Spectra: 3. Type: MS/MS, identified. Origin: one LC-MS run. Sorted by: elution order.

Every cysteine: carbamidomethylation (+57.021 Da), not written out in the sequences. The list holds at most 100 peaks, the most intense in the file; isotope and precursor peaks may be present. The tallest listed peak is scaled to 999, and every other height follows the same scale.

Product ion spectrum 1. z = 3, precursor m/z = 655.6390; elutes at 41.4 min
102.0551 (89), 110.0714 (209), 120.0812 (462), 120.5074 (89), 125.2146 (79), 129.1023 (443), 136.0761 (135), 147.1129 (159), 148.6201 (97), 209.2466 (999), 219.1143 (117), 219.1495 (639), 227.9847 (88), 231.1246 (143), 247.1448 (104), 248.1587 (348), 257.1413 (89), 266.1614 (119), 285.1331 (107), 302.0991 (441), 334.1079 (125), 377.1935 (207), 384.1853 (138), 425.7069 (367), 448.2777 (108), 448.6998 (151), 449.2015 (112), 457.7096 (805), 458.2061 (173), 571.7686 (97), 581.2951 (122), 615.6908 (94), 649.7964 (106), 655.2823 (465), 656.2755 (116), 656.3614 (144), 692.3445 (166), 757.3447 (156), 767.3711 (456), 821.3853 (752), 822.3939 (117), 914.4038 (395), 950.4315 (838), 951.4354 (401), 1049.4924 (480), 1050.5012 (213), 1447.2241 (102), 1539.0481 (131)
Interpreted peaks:
y8	950.4315
b8²⁺	457.7096
y7	821.3853
y9	1049.4924
b7	767.3711
y1-H2O	129.1023
y8+i	951.4354
b8	914.4038
y2	248.1587
y9+i	1050.5012
immonium H	110.0714
y6	692.3445
y1	147.1129
b8-H2O²⁺	448.6998
b7²⁺	384.1853
int(GEM[+15.9949])	334.1079
b5	581.2951
b2	266.1614
y7+i	822.3939
b8-H2O²⁺+i	449.2015
y4	448.2777
b10²⁺	571.7686
immonium E	102.0551
Likeliest peptide: KHSEVGEM[+15.9949]VEEDESLTK picked at isotope +2 (confidence 0.99)
PTMs: oxidation on M8; Order not shown by the fragments: K1-H2, S3-V5, G6-E7, D12-E13, S14-L15

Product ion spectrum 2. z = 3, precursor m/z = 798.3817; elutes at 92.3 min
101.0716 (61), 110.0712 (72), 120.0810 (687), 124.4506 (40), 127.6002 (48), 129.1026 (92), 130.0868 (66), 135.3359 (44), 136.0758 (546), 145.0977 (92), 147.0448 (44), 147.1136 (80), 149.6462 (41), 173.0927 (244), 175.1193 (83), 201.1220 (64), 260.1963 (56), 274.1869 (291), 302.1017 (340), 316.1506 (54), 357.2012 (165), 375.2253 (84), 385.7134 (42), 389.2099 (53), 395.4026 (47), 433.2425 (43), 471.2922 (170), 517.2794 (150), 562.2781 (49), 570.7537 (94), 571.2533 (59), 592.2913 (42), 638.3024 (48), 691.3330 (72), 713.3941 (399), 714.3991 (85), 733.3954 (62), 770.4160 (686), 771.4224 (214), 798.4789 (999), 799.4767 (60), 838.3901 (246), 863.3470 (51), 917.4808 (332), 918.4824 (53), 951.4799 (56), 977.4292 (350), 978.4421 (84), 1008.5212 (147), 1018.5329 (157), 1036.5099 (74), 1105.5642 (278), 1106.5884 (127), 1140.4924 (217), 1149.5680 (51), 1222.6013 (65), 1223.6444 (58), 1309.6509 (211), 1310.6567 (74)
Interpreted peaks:
immonium F	120.0810
y7	770.4160
immonium Y	136.0758
y6	713.3941
b8	977.4292
y8	917.4808
y2	274.1869
y10	1105.5642
b9	1140.4924
y7+i	771.4224
y6²⁺	357.2012
y9	1018.5329
y4	517.2794
b9²⁺	570.7537
y6+i	714.3991
y1	175.1193
immonium Q	101.0716
b9²⁺+i	571.2533
y8+i	918.4824
y3	389.2099
y7²⁺	385.7134
Likeliest peptide: FREEDVSNYFSTFGPVQDVR picked at isotope +1 (confidence 0.99)
PTMs: none; Order not shown by the fragments: F1-N8, P15-V16

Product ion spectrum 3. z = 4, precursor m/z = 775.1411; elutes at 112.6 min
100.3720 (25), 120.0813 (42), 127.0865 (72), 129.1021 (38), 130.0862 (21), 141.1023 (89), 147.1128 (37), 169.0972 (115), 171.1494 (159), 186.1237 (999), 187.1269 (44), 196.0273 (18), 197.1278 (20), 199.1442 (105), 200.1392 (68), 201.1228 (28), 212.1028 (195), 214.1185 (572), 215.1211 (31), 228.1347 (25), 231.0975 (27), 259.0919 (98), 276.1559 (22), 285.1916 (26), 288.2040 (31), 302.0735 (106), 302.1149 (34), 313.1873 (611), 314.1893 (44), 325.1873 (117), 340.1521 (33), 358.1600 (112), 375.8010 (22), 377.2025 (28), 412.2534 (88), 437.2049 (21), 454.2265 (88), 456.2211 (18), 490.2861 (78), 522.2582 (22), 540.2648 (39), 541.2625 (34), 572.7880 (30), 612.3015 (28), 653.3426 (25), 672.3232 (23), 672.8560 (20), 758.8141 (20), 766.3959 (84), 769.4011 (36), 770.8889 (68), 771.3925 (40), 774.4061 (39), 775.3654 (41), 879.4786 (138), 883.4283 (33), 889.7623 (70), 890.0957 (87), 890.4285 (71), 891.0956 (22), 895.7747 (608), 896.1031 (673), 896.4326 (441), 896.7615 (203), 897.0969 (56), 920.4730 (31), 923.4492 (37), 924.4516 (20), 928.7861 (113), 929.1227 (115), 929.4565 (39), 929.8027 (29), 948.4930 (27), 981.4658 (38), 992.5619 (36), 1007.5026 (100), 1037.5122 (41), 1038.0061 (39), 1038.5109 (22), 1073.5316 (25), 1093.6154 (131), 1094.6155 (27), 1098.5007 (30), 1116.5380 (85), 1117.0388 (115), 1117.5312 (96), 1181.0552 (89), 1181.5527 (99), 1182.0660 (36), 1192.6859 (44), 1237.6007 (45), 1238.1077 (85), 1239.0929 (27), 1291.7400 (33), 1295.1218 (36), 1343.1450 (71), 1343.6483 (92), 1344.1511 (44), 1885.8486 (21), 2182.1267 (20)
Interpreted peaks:
a2	186.1237
y24³⁺+i	896.1031
b3	313.1873
y24³⁺	895.7747
b2	214.1185
y24³⁺+2i	896.4326
y24³⁺+3i	896.7615
int(PN)	212.1028
int(VV-CO)	171.1494
int(PNL)	325.1873
y20²⁺+i	1117.0388
y25³⁺+i	929.1227
y25³⁺	928.7861
int(IDE)	358.1600
int(VV)	199.1442
y9	1007.5026
y21²⁺+i	1181.5527
int(EE)	259.0919
y20²⁺+2i	1117.5312
y24²⁺+i	1343.6483
y21²⁺	1181.0552
b4	412.2534
int(PNLE)	454.2265
b23-NH3²⁺	1238.1077
y20²⁺	1116.5380
y4	490.2861
y24²⁺	1343.1450
int(NL-CO)	200.1392
y22²⁺	1237.6007
b3+i	314.1893
a2+i	187.1269
y24²⁺+2i	1344.1511
y18²⁺	1037.5122
y18²⁺+i	1038.0061
y25³⁺+2i	929.4565
y1-H2O	129.1021
y1	147.1128
y16²⁺	923.4492
b24-H2O²⁺	1295.1218
int(PNLES)	541.2625
int(IDE-H2O)	340.1521
b2+i	215.1211
y8	920.4730
y10²⁺	572.7880
int(VT)	201.1228
int(PNLESA)	612.3015
y3	377.2025
int(TE)	231.0975
a3	285.1916
int(NL)	228.1347
y18²⁺+2i	1038.5109
y2	276.1559
y1-NH3	130.0862
int(VP)	197.1278
Likeliest peptide: NVVVPNLESAIDEEKDVTHSALMDLTEK picked at isotope +1 (confidence 0.98)
PTMs: none; Order not shown by the fragments: N1-V2, P5-N6, S9-A10, I11-D12, E13-T18, A21-D24

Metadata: Source organism: Arabidopsis thaliana. The sample: strain: Columbia-0; genotype: wild type. Enzymatic digestion was performed using trypsin. Instrument used: Q Exactive HF. Fragmentation used: HCD.